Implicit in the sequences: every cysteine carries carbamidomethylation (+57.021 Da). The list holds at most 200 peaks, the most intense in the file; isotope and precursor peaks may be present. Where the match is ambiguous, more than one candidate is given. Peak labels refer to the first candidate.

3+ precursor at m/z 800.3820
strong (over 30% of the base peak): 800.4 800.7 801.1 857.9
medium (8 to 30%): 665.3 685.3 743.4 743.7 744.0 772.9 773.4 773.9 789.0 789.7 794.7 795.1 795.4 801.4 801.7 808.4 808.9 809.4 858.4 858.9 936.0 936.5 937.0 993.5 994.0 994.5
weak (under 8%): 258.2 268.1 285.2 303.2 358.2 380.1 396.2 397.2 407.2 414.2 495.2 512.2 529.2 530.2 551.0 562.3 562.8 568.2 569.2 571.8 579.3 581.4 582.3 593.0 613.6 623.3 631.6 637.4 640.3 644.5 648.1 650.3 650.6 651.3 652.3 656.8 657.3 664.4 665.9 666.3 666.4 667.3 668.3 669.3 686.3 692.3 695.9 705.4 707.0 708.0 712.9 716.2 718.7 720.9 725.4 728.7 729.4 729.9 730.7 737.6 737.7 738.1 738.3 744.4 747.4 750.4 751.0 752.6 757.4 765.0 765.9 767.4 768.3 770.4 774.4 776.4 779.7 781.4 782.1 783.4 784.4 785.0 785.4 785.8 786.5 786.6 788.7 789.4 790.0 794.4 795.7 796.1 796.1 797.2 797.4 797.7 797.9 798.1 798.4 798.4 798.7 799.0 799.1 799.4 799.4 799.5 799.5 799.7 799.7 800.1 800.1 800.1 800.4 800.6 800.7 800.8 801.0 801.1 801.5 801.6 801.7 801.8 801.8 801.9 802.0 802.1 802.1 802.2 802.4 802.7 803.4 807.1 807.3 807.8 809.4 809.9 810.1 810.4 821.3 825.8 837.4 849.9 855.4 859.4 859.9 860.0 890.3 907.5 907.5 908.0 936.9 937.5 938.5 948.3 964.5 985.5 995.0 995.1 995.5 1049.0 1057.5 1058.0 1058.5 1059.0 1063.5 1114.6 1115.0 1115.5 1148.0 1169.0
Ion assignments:
- 407.2: y3 +EQM
- 692.3: y5 +ER
- 807.3: y6 +D
- 772.9: y13^2
- 808.4: y14^2 +A
- 857.9: y15^2 +V
- 936.0: y17^2 +GV
- 993.5: y18^2 +D
- 1057.5: y19^2 +Q
- 1115.0: y20^2 +N
- 743.7: y20^3
- 414.2: b4
- 529.2: b5 +D
- 685.3: b7 +GV
- 784.4: b8 +V
- 855.4: b9 +A
- 797.4: b16^2
- 789.4: y6-H2O
- 397.2: b4-NH3
- 512.2: b5-NH3
- 668.3: b7-NH3
- 767.4: b8-NH3
- 665.3: y11^2 or b19^3
- 794.7: precursor-H2O^3
- 530.2: b5 isotope
- 686.3: b7 isotope
- 768.3: b8-NH3 isotope
Suggested sequence: GNNQDGVVASQPARVVDEREQM
Reliability: 99%
Modifications: none
Molecular formula: C96H159N33O37S
Error: -2.2 ppm
Explained intensity: 23%
Cleavages seen: 10 of 21
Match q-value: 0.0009
Taxon: Homo sapiens
Order taken from the database: G1-N2, G6-V7, S10-V16, E18-R19, E20-M22

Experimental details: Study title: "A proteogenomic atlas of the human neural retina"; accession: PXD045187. The sample comes from Homo sapiens. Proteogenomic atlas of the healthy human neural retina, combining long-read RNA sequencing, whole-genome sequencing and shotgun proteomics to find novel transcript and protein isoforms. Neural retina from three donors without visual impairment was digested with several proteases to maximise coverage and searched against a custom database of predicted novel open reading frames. The sample: material: neural retina; clinical group: healthy (no visual impairment). Cleaved with chymotrypsin. Instrument: timsTOF Pro 2. Low-resolution MS/MS; allow 0.5 m/z on fragment masses.